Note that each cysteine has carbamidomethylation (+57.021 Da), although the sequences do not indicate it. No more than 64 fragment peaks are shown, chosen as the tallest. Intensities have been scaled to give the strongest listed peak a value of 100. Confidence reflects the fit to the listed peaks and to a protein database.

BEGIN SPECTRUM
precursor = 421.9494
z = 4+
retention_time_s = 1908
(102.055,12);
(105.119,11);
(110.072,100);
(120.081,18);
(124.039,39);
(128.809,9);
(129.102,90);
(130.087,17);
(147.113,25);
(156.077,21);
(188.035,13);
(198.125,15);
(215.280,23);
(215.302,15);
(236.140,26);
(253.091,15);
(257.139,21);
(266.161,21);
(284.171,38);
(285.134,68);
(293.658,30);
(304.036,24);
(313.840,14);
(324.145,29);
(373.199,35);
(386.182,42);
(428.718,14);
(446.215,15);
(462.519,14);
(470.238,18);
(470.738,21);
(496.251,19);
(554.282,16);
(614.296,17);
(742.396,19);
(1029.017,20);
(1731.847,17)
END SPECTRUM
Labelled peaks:
- 147.113: y1+ +K
- 284.171: y2+ +H
- 496.251: y4+ +PD
- 285.134: b2+ +HF
- 386.182: b3+ +T
- 614.296: b5+ +LD
- 428.718: b7++ +KN
- 129.102: y1-H2O+
- 130.087: y1-NH3+
- 266.161: y2-H2O+
- 257.139: a2+
- 253.091: int. DH
- 102.055: immonium E
- 110.072: immonium H
- 120.081: immonium F
Peptide: HFTLDKNM(+15.99)EGPDHK (firm, 99%)
Modifications: oxidation on M8; Formula: C72H109N21O24S; Monoisotopic mass: 1683.7675 Da; Error: +0.6 ppm; Matched intensity: 54%; Bonds covered: 7 of 13; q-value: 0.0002; From protein: N-acetylneuraminate synthase (neuB, A0AAI8MNA6); Position in protein: 227-240; Protein's organism: Helicobacter cinaedi; Neutral mass: 1683.768 Da; Stretches of unproven order: H1-F2, L4-D5, K6-N7, M8-G10, P11-D12

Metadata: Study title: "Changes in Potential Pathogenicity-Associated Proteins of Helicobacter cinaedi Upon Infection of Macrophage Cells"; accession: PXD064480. This sample is of Helicobacter cinaedi CCUG 18818 = ATCC BAA-847 origin. Proteome of Helicobacter cinaedi strain BAA-847 was profiled under standard culture conditions and after 24 h infection of M1-type macrophages derived from donor blood, to find proteins linked to pathogenicity and foam cell formation. Protease: trypsin. The mass spectrometer was Q Exactive HF.